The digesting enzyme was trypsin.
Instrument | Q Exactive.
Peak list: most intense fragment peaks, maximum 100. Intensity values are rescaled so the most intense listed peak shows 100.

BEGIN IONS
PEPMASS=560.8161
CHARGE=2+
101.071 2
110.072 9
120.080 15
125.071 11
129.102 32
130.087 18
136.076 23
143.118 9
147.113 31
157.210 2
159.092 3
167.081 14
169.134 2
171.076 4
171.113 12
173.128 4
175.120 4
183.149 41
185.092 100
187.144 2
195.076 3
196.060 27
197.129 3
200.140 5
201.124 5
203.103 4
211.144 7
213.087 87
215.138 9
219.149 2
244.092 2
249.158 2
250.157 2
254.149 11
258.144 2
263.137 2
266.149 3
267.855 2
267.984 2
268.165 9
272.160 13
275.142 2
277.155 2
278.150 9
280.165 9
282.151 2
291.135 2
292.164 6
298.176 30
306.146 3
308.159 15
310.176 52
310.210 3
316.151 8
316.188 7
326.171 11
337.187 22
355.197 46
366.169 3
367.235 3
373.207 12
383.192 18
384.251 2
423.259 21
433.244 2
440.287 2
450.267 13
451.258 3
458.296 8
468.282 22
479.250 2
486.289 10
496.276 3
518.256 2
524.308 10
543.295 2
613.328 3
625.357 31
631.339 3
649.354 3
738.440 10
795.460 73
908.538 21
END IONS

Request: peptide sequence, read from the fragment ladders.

The precursor m/z of 560.8161 at charge 2+ translates to a neutral mass of 1119.618 Da.

The y series goes from the C-terminus, and its starting value is water plus a proton (19.018):
y1 147.113: +128.095 = K
y2 310.176: +163.063 = Y
y3 423.259: +113.083 = L/I
y4 524.308: +101.049 = T
y5 625.357: +101.049 = T
y6 738.440: +113.083 = L/I
y7 795.460: +57.020 = G
y8 908.538: +113.078 = L/I
Taking the last y ion from MH+ leaves 212.09 = a gap that could be D + P

b series, reading in from the N-terminus, initial value a proton (1.007):
b2 213.087: +212.080 = a gap that could be D + P
b3 326.171: +113.084 = L/I
b4 383.192: +57.021 = G
b5 496.276: +113.084 = L/I

The steps fix <212.080>LGLTTLYK, where a mass stands for residues that they leave open. L stands for leucine or isoleucine, which have the same mass.

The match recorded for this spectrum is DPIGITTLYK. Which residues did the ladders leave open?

212.080 = DP (calculated 212.080)
Whole peptide: calculated 1119.618 Da, measured 1119.618.

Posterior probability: 99%
Peak assignments: 185.092 [a2+], 213.087 [b2+], 795.460 [y7+], 310.176 [y2+], 355.197 [a4+], 183.149 [internal-PI-CO], 129.102 [y1-H2O+], 625.357 [y5+], 147.113 [y1+], 298.176 [a3+], 136.076 [Y immonium], 468.282 [a5+], 423.259 [y3+], 908.538 [y8+], 383.192 [b4+], 130.087 [y1-NH3+], 308.159 [b3-H2O+], 272.160 [internal-GIT], 171.113 [internal-IG], 373.207 [internal-GITT], 254.149 [internal-GIT-H2O], 326.171 [b3+], 738.440 [y6+], 524.308 [y4+], 268.165 [internal-PIG], 143.118 [internal-IG-CO], 215.138 [internal-IT], 211.144 [internal-PI], 316.188 [internal-ITT], 292.164 [y2-H2O+], 203.103 [internal-TT], 197.129 [internal-IT-H2O], 195.076 [b2-H2O+], 496.276 [b5+], 277.155 [internal-LY], 187.144 [internal-IT-CO], 249.158 [internal-LY-CO], 479.250 [internal-TTLY]